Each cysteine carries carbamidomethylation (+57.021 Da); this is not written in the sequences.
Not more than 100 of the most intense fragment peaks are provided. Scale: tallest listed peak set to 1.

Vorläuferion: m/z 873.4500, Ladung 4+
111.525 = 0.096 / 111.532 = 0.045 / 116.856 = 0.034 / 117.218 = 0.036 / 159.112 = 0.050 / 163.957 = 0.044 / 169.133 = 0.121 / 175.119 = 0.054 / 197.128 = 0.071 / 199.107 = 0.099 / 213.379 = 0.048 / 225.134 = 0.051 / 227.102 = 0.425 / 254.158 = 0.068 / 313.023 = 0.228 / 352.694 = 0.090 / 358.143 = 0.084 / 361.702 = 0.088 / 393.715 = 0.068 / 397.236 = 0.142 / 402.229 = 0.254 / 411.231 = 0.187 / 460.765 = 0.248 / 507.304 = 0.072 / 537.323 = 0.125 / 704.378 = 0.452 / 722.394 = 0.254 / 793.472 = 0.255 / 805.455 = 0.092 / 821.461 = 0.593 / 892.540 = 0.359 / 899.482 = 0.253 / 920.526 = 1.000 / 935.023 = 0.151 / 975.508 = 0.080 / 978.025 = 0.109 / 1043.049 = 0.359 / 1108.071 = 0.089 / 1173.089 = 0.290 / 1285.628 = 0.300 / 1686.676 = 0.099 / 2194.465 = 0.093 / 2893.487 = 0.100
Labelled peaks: y1 = 175.12 | y4 = 537.32 | y7 = 899.48 | y16++ = 935.02 | y18++ = 1043.05 | y20++ = 1173.09 | b5 = 507.30 | b5++ = 254.16 | b7 = 722.39 | b7++ = 361.70 | b8 = 821.46 | b8++ = 411.23 | b9 = 920.53 | b9++ = 460.77 | b7-H2O = 704.38 | b7-H2O++ = 352.69 | b8-H2O++ = 402.23 | a8 = 793.47 | a9 = 892.54 | PV-CO internal = 169.13 | PV internal = 197.13 | PE-CO internal = 199.11 | PE internal = 227.10 | PEM internal = 358.14
Hits:
1. GPRPVQSVVPEMEESGAQ(deam)LLLEMLTFNPHKR	70%
2. GPRPVQSVVPEMEESGAQLLLEMLTFNPHKR isolated at M+1	15%
3. something else	15%
Either deamidation, or the instrument picked a heavier isotope.
Protein: Cyclin-dependent kinase 4 (CDK4, P11802) | Species: Homo sapiens | Observed mass: 3489.771 Da

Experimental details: The sample derives from Homo sapiens. The proteins underwent trypsin digestion. Peptide fragmentation: HCD.